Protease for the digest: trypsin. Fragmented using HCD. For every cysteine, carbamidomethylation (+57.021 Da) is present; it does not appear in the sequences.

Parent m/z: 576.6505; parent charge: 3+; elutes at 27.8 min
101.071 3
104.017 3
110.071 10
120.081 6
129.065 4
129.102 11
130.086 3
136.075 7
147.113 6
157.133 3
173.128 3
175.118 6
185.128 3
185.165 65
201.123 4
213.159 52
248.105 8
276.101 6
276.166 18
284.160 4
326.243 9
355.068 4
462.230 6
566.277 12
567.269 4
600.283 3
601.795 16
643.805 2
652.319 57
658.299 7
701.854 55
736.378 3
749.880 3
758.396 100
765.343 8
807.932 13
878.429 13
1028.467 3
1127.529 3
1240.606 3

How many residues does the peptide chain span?
Residues: 16.

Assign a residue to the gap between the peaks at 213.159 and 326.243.
The residue mass of leucine or isoleucine (L/I) is 113.084, which matches the gap of 113.084.

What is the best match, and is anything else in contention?
IVIVTAGARQQEGETR
Probability: 99%

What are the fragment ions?
175.118: y1, 276.166: y2, 462.230: y4, 566.277: y10++, 601.795: y11++, 652.319: y12++, 701.854: y13++, 758.396: y14++, 807.932: y15++, 213.159: b2, 326.243: b3, 643.805: y12-NH3++, 749.880: y14-NH3++, 185.165: a2, 129.065: internal AG, 173.128: internal VT-CO, 201.123: internal VT, 101.071: Imm-Q

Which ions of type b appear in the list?
b2 and b3.